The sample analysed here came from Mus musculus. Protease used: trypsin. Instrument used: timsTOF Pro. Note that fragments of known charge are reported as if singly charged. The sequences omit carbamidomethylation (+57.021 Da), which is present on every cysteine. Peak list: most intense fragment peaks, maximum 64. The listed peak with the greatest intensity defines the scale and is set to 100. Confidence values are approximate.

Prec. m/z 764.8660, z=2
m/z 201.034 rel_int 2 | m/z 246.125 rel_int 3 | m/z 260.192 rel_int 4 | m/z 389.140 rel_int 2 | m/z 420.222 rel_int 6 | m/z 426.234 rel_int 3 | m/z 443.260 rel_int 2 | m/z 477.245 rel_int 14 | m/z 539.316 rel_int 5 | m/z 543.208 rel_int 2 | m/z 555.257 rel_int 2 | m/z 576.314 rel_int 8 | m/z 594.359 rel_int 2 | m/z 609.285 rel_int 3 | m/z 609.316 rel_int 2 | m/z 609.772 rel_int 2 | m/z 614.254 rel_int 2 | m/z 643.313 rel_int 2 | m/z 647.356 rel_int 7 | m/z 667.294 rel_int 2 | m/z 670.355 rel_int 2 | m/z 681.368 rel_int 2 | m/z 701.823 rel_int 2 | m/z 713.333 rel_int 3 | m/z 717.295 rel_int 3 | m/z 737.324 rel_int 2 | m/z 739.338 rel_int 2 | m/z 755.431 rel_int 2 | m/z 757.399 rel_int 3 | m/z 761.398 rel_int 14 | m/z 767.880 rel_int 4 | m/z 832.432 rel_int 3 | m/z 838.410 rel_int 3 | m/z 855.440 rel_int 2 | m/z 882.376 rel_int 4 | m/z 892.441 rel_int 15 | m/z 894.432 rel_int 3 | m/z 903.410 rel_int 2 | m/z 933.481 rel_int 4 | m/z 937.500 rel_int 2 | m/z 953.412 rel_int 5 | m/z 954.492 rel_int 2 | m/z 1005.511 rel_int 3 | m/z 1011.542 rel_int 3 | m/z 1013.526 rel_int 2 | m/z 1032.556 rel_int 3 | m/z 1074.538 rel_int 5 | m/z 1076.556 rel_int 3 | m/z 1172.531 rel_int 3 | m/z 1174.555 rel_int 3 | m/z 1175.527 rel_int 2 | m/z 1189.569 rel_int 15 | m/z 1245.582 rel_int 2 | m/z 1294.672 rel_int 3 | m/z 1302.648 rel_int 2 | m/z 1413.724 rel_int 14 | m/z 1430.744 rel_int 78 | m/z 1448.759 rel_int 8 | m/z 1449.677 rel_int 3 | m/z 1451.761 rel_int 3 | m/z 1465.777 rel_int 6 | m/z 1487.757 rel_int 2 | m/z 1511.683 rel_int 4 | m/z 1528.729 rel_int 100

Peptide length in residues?
It contains 13 residues.

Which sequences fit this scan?
KIDS(ph)LMNAVGCLK
Estimated probability: 99%

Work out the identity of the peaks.
1528.729	parent
892.441	y8
1189.569	y11-98
761.398	y7
477.245	y4
576.314	y5
647.356	y6
420.222	y3
539.316	b5-98
1074.538	y10-98
953.412	b8
260.192	y2
882.376	b7
1011.542	b10-98
426.234	b4-98
1005.511	y9
1172.531	y10
555.257	b10^2
670.355	b6-98
855.440	b8-98
1302.648	y12-98
954.492	b9-98

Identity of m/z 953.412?
m/z 953.412 is identified as b8, representing the first 8 residues (KIDSLMNA), charge 1+.